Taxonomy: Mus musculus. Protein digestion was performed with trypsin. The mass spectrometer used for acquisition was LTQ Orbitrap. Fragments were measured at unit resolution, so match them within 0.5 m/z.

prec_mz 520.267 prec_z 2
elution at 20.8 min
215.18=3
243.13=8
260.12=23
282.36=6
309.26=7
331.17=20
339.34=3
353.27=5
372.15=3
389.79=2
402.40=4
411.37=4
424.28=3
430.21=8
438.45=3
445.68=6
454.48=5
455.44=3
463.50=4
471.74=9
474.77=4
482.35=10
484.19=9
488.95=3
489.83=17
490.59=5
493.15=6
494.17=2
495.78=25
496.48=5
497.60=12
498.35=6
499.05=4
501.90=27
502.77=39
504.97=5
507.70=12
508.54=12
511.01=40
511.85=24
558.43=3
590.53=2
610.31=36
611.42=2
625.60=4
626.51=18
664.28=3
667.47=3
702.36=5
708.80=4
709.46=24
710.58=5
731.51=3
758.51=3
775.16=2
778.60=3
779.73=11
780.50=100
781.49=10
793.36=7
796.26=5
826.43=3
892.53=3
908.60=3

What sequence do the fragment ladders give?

In neutral form, the 2+ precursor at m/z 520.267 has a mass of 1038.519 Da.

y ions, from the C-terminus, starting at water plus a proton (19.018):
y? 282.36: +263.34 = a gap that this step does not resolve
y? 353.27: +70.91 = A
y? 482.35: +129.08 = E
y? 610.31: +127.96 = K/Q
y? 709.46: +99.15 = V
y? 780.50: +71.04 = A
y? 908.60: +128.10 = K/Q
Difference between MH+ and the last y ion: 130.93 = M

The b-ion series, read from the N-terminus, with a start of 1.007 (one proton):
b2 260.12: +259.11 = tentatively C(+57.02) + V, or K/Q + M, order unknown
b3 331.17: +71.05 = A
b4 430.21: +99.04 = V
b5 558.43: +128.22 = K/Q
b7 758.51: +200.08 = tentatively A + E, or L/I + S, or T + V, order unknown
The gap from the last b ion to the whole peptide (MH+, less water) is 263.01, which corresponds to a gap that this step does not resolve

These singly charged ions give only part of the sequence: M(K/Q)AV(K/Q)EA[263.34].

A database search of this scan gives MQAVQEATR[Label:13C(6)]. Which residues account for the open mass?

263.34 Da is TR[Label:13C(6)], whose residues add up to 263.169.
Whole peptide: calculated 1038.522 Da, measured 1038.519.

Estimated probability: 0.99
Peak annotations: 243.13 [b2-NH3], 260.12 [b2], 282.36 [y2], 331.17 [b3], 353.27 [y3], 430.21 [b4], 482.35 [y4], 511.01 [precursor-H2O^2+], 558.43 [b5], 610.31 [y5], 611.42 [y5 isotope], 709.46 [y6], 710.58 [y6 isotope], 758.51 [b7], 780.50 [y7], 781.49 [y7 isotope], 908.60 [y8]